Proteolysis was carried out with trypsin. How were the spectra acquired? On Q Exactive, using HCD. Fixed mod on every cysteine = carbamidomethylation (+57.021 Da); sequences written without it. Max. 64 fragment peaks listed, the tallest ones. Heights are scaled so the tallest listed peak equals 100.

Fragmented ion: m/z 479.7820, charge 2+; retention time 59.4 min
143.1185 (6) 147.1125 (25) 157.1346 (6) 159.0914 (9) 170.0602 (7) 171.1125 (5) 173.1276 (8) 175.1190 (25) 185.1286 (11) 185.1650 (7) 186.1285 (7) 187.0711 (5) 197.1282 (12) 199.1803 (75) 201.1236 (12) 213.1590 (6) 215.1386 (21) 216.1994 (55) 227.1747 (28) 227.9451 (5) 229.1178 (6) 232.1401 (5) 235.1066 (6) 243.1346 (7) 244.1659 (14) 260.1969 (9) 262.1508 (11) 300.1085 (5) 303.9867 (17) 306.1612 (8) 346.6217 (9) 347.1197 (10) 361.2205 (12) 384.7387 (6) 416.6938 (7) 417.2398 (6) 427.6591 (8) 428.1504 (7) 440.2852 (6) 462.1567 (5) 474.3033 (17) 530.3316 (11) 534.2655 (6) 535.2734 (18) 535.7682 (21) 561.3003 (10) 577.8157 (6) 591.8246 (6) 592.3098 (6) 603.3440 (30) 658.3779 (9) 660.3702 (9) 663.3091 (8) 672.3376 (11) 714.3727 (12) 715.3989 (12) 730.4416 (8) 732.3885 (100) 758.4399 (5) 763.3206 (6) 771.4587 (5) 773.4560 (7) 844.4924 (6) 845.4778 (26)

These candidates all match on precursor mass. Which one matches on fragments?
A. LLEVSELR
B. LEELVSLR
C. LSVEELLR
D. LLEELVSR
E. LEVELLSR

Option D. b and y ions that find a matching peak: 6 for A, 4 for B, 5 for C, 8 for D and 4 for E.

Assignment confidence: very high, 99%
Fragment assignments: 732.3885 (y6), 199.1803 (a2), 603.3440 (y5), 227.1747 (b2), 845.4778 (y7), 175.1190 (y1), 474.3033 (y4), 361.2205 (y3), 714.3727 (y6-H2O), 262.1508 (y2)
Another precursor seems to contribute: IALVITDGR, 2+, precursor 479.29. Ions: 185.1286 (b2), 232.1401 (y2), 561.3003 (y5), 660.3702 (y6), 773.4560 (y7), 844.4924 (y8)